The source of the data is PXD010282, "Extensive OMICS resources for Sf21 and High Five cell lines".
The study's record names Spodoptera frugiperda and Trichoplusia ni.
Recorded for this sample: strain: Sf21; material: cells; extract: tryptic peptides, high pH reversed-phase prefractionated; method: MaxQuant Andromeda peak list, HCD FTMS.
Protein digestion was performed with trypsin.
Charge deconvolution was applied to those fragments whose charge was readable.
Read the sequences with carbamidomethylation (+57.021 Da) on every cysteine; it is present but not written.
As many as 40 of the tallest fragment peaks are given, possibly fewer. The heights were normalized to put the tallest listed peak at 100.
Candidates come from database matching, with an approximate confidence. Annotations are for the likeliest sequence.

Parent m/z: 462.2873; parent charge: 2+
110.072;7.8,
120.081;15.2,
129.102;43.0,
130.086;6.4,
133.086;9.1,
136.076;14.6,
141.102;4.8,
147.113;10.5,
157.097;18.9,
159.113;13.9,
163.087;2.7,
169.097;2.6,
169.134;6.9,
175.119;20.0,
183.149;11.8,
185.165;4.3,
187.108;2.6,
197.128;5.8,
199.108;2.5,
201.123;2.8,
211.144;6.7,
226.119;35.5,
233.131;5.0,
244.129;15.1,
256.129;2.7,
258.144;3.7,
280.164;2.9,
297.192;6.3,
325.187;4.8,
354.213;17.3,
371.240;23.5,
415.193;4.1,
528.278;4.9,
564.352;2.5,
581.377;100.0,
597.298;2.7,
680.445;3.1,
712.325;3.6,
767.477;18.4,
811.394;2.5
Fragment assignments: {"175.119": "y1", "371.240": "y3", "581.377": "y5", "680.445": "y6", "767.477": "y7", "157.097": "b2", "244.129": "b3", "354.213": "y3-NH3", "564.352": "y5-NH3", "226.119": "b3-H2O", "325.187": "b4-H2O", "129.102": "a2", "159.113": "int. VS-CO", "169.097": "int. VS-H2O", "169.134": "int. VP-CO", "183.149": "int. PI-CO", "187.108": "int. VS", "197.128": "int. VP", "211.144": "int. PI"}
Suggested sequence: GVSVPIPVR
Match confidence: 99%
Modifications: none; Molecular formula: C42H74N12O11; Cleavages seen: 5 of 8; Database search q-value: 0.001; Neutral mass: 922.560 Da